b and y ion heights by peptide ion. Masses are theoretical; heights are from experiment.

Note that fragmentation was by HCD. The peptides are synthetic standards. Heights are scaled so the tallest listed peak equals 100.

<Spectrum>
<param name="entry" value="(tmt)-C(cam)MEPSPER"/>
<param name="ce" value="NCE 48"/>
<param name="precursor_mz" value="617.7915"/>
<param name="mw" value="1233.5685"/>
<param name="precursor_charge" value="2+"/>
<mz>175.1190 390.2009 650.2839 585.2991 521.2413 401.2143 834.3687 747.3367 845.3822 488.2463 304.1616 714.3417</mz>
<intensity>100 67 55 54 37 17 11 8 7 4 3 2</intensity>
<assignment>"y1" "b1" "b3" "y5" "b2" "y3" "b5" "b4" "y7" "y4" "y2" "y6"</assignment>
</Spectrum>

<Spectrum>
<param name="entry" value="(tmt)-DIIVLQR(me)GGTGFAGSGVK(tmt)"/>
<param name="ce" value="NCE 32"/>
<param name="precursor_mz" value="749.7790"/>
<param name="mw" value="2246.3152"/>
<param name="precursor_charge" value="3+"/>
<mz>676.4191 345.1971 376.2757 895.5280 571.3653 670.4337 952.0699 747.4562 838.9859 458.2812 936.5306 783.5178 677.4062 1166.6367 532.3656 886.9965 789.4517 951.5461 619.3976 786.4590 732.9097 911.5764 541.3502 668.8804 894.5247 475.3441 814.9697</mz>
<intensity>100 92 87 77 72 71 69 63 61 60 42 40 37 36 35 35 34 32 31 29 25 24 19 19 16 15 12</intensity>
<assignment>"y5" "b1" "y1" "y16++" "b3" "b4" "y17++" "y6" "y15++" "b2" "b17++" "b5" "b11++" "y11" "y3" "b16++" "y14++" "y8" "y4" "b13++" "y13++" "b6" "b7++" "y12++" "y7" "y2" "b14++"</assignment>
</Spectrum>

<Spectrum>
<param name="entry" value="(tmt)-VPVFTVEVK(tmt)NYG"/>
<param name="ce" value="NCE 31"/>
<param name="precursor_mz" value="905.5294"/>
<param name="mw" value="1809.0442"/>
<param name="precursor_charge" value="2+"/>
<mz>1481.8202 329.2386 938.5145 1285.6990 710.4034 1138.6306 809.4719 729.4603 786.4817 868.0134 1037.5829 741.4137 1001.5869 525.3598 672.4282 773.4759 1100.6553 872.5443 1384.7673 426.2914</mz>
<intensity>100 75 14 13 12 11 10 9 9 8 8 6 6 5 5 4 4 3 2 1</intensity>
<assignment>"y11" "b1" "y6" "y9" "y4" "y8" "y5" "b9++" "b10++" "b11++" "y7" "y11++" "b7" "b3" "b4" "b5" "b8" "b6" "y10" "b2"</assignment>
</Spectrum>

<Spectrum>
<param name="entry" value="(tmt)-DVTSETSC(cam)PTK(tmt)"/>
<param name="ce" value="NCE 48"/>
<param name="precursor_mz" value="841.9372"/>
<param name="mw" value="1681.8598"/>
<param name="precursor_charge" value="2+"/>
<mz>345.1971 444.2656 376.2757 574.3762 545.3132 632.3453 761.3879 477.3234 734.4068 862.4355 821.4388 949.4676</mz>
<intensity>100 21 20 14 12 8 8 5 3 3 1 1</intensity>
<assignment>"b1" "b2" "y1" "y3" "b3" "b4" "b5" "y2" "y4" "b6" "y5" "b7"</assignment>
</Spectrum>

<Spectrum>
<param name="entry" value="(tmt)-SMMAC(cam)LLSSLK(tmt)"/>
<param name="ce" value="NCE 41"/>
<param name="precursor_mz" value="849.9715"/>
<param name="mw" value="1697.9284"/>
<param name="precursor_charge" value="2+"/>
<mz>810.3510 448.2427 579.2832 317.2022 376.2757 650.3203 923.4351 663.4238 576.3918 1036.5190 489.3598 776.5079 889.5920 1123.5511 1049.6227 1120.6598 1210.5831 1251.7002 1382.7407 1323.6672</mz>
<intensity>100 81 79 75 75 58 55 53 31 31 29 26 15 13 12 9 5 4 3 2</intensity>
<assignment>"b5" "b2" "b3" "b1" "y1" "b4" "b6" "y4" "y3" "b7" "y2" "y5" "y6" "b8" "y7" "y8" "b9" "y9" "y10" "b10"</assignment>
</Spectrum>

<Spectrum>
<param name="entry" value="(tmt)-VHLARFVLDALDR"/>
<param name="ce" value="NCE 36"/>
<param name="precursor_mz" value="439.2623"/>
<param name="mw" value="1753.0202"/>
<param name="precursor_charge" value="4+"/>
<mz>175.1190 640.8875 329.2386 474.2671 466.2975 403.7635 589.2940 526.8320 403.2299 290.1459 477.2978 233.6524 702.3781 269.5114 588.3302 644.8723 318.5343 351.5571 583.3740 427.5941 676.4060 948.5149 290.1944 552.8116 202.1186 650.4187 325.7130 801.4465</mz>
<intensity>100 82 74 71 69 64 63 57 52 51 49 30 29 25 24 23 16 11 9 8 8 6 5 5 4 4 3 3</intensity>
<assignment>"y1" "b9++" "b1" "y4" "b2" "b5++" "y5" "b7++" "y3" "y2" "b6++" "b2++" "y6" "b5+++" "y10++" "y11++" "b6+++" "b7+++" "b8++" "b9+++" "b10++" "y8" "b3++" "y9++" "y3++" "b4" "b4++" "y7"</assignment>
</Spectrum>

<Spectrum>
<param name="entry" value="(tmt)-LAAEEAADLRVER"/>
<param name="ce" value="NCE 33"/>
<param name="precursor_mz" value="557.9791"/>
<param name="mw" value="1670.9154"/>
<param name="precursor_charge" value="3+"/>
<mz>336.7112 1000.5148 465.2618 175.1190 743.4137 749.4092 614.3711 529.7831 665.3415 485.3285 343.2543 414.2914 403.2299 629.8229 635.3536 814.4508 280.1692 394.2247 672.4152 885.4879</mz>
<intensity>100 18 13 10 10 10 8 6 6 5 3 3 2 2 2 2 1 1 1 1</intensity>
<assignment>"y5++" "b8" "y8++" "y1" "b5" "b12++" "b4" "y9++" "y12++" "b3" "b1" "b2" "y3" "y11++" "b10++" "b6" "y4++" "y6++" "y5" "b7"</assignment>
</Spectrum>

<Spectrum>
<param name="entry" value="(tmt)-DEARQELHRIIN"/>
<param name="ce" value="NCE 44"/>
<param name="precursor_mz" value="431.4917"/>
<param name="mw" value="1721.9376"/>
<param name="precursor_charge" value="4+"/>
<mz>479.7432 345.1971 351.1926 474.2397 536.2852 133.0608 415.2219 604.8147 545.2769 455.5793 515.3300 652.3889 701.3780 958.4791 246.1448 326.6981 1071.5632 403.5456 493.2740</mz>
<intensity>100 63 60 47 31 29 29 27 14 10 7 4 4 4 3 3 3 2 2</intensity>
<assignment>"b6++" "b1" "b4++" "b2" "b7++" "y1" "b5++" "b8++" "b3" "b9+++" "y4" "y5" "b4" "b6" "y2" "y5++" "b7" "b8+++" "b10+++"</assignment>
</Spectrum>

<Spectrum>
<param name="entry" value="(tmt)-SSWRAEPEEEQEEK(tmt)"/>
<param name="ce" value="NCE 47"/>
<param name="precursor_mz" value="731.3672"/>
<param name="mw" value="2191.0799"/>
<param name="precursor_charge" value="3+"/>
<mz>376.2757 404.2343 317.2022 505.3183 373.7110 590.3136 634.3609 473.7508 586.7985 651.3198 746.4147 946.4944 715.8411 1246.6001 891.4621 1301.6323 522.2772 1172.5897 1020.5047 1430.6749 779.8704 817.4518</mz>
<intensity>100 92 57 57 56 49 34 29 23 16 14 11 10 8 7 6 5 5 4 4 3 3</intensity>
<assignment>"y1" "b2" "b1" "y2" "b4++" "b3" "y3" "b6++" "b8++" "b9++" "b4" "b6" "b10++" "y8" "y5" "b9" "b7++" "b8" "y6" "b10" "b11++" "b5"</assignment>
</Spectrum>

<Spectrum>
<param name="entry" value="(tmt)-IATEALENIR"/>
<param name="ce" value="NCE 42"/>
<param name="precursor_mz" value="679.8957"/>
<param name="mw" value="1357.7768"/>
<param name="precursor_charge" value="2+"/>
<mz>175.1190 715.4188 343.2543 644.3817 402.2459 414.2914 1016.5371 828.5028 515.3391 288.2030 957.5454 531.2885 1071.5884 945.5000 844.4523</mz>
<intensity>100 55 44 38 28 24 16 13 12 11 9 6 6 5 3</intensity>
<assignment>"y1" "b5" "b1" "b4" "y3" "b2" "y9" "b6" "b3" "y2" "b7" "y4" "b8" "y8" "y7"</assignment>
</Spectrum>

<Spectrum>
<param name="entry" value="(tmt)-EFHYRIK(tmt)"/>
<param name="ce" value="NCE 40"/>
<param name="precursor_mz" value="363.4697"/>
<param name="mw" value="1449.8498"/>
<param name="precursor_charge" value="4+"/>
<mz>359.2128 376.2757 404.7657 506.2812 489.3598 473.2952 643.3401 323.2341 315.8659 322.1737 546.8294 481.7559 245.1835</mz>
<intensity>100 39 37 33 22 11 7 6 6 3 3 2 2</intensity>
<assignment>"b1" "y1" "y4++" "b2" "y2" "y5++" "b3" "y3++" "y5+++" "b3++" "y6++" "b5++" "y2++"</assignment>
</Spectrum>